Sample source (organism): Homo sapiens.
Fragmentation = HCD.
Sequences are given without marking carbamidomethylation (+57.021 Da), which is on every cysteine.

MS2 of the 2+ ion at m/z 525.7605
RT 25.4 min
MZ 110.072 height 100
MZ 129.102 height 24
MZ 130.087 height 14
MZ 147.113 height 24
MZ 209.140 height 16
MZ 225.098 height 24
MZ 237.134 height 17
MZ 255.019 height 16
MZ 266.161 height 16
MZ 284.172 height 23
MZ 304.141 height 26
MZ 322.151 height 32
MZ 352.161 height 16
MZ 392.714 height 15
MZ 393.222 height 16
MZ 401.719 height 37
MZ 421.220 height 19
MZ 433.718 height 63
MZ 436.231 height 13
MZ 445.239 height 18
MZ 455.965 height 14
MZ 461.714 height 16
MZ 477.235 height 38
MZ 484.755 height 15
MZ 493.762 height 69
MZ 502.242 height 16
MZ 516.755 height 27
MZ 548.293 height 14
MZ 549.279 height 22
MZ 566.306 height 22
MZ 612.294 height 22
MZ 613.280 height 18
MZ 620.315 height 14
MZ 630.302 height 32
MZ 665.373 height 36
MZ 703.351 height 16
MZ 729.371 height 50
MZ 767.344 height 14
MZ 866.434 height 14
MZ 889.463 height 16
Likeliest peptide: PSHVQAM[+15.9949]HK (0.99)
Modifications: oxidation on M7
Theoretical neutral mass: 1049.5076 Da
Bonds covered: 8 of 8
Protein: Probable helicase senataxin (SETX, Q7Z333)
Location: 2074-2082
Taxon: Homo sapiens
Precursor neutral mass: 1049.506 Da
Ions assigned:
147.113,y1
284.172,y2
502.242,y4
630.302,y5
729.371,y6
866.434,y7
433.718,y7(2+)
477.235,y8(2+)
322.151,b3
421.220,b4
549.279,b5
620.315,b6
767.344,b7
129.102,y1-H2O
130.087,y1-NH3
266.161,y2-H2O
566.306,y5-CH4SO
613.280,y5-NH3
665.373,y6-CH4SO
401.719,y7-CH4SO(2+)
889.463,y8-CH4SO
445.239,y8-CH4SO(2+)
304.141,b3-H2O
703.351,b7-CH4SO
393.222,a4
493.762,precursor-CH4SO(2+)
516.755,precursor-H2O(2+)
209.140,HV-CO internal
225.098,SH internal
237.134,HV internal
436.231,HVQA internal
110.072,imm. H